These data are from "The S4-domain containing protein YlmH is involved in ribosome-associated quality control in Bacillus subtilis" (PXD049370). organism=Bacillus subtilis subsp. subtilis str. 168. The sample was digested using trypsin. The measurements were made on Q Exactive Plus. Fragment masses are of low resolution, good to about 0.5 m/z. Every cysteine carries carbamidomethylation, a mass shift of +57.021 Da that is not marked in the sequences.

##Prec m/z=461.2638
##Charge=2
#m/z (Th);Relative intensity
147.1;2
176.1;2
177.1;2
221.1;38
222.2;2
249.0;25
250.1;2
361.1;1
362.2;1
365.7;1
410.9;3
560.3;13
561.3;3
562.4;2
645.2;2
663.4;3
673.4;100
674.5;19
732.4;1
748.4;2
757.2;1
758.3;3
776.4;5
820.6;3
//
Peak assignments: y1 = 147.1, y4 = 560.3, y5 = 673.4, y6 = 820.6, y6++ = 410.9, b2 = 249.0, b6-NH3 = 758.3, a2 = 221.1, y4 13C = 561.3, y5 13C = 674.5
Interpretation: TFINWLK
P(correct): 99%
Other contenders: none
PTMs: none
Calculated mass: 920.5120 Da
Error: +1.1 ppm
Explained intensity: 88%
Bonds covered: 4 of 6
Species: Bacillus subtilis
Observed mass: 920.513 Da
Order not fixed by the main ion series: N4-L6